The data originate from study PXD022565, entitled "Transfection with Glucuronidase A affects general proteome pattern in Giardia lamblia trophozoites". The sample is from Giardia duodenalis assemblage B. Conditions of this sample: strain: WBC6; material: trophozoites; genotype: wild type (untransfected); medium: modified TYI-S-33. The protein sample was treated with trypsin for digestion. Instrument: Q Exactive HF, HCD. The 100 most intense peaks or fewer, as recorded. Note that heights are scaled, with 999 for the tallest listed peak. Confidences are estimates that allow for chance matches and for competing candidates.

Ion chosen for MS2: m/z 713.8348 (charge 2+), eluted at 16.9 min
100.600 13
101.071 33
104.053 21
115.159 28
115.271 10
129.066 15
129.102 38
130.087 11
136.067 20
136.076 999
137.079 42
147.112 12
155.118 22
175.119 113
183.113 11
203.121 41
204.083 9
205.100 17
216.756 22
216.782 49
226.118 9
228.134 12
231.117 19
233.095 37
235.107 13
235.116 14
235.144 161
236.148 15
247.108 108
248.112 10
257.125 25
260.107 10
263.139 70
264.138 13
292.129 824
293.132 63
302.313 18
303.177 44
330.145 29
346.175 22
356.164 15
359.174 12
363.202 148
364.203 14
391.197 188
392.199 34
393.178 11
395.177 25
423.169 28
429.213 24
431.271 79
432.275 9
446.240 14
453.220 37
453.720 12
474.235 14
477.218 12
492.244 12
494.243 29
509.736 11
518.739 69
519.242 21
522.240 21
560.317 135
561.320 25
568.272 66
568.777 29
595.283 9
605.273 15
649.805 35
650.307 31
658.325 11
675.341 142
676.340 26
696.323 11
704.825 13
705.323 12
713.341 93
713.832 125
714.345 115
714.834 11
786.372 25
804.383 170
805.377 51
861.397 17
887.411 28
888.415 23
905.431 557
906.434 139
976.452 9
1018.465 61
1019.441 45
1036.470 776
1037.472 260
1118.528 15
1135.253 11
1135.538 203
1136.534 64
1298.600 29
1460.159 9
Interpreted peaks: 175.119 -> y1 +R, 303.177 -> y2 +Q, 431.271 -> y3 +K, 560.317 -> y4 +E, 675.341 -> y5 +D, 804.383 -> y6 +E, 905.431 -> y7 +T, 453.220 -> y7++, 1036.470 -> y8 +M, 518.739 -> y8++, 1135.538 -> y9 +V, 568.272 -> y9++, 1298.600 -> y10 +Y, 649.805 -> y10++, 129.066 -> b2 +GA, 292.129 -> b3 +Y, 391.197 -> b4 +V, 522.240 -> b5 +M, 786.372 -> y6-H2O, 1018.465 -> y8-H2O, 1019.441 -> y8-NH3, 509.736 -> y8-H2O++, 605.273 -> b6-H2O, 101.071 -> a2, 363.202 -> a4, 494.243 -> a5, 704.825 -> p-H2O++, 713.832 -> p++, 203.121 -> int. VM-CO, 205.100 -> int. MT-CO, 231.117 -> int. VM, 233.095 -> int. MT, 235.107 -> int. AY, 235.144 -> int. YV-CO, 263.139 -> int. YV, 104.053 -> Imm-M, 136.076 -> Imm-Y, 137.079 -> Imm-Y 13C, 236.148 -> int. YV-CO 13C, 293.132 -> b3 13C, 364.203 -> a4 13C, 392.199 -> b4 13C, 432.275 -> y3 13C, 453.720 -> y7++ 13C, 519.242 -> y8++ 13C, 561.320 -> y4 13C, 568.777 -> y9++ 13C, 650.307 -> y10++ 13C, 676.340 -> y5 13C, 705.323 -> p-H2O++ 13C, 906.434 -> y7 13C, 1037.472 -> y8 13C, 1136.534 -> y9 13C
Top hit: GAYVMTEDEKQR
Probability: 0.99
Theoretical neutral mass: 1425.6558 Da; Precursor error: -0.5 ppm; Matched intensity: 85%; Cleavages seen: 10 of 11; Measured neutral mass: 1425.655 Da; Order taken from the database: G1-A2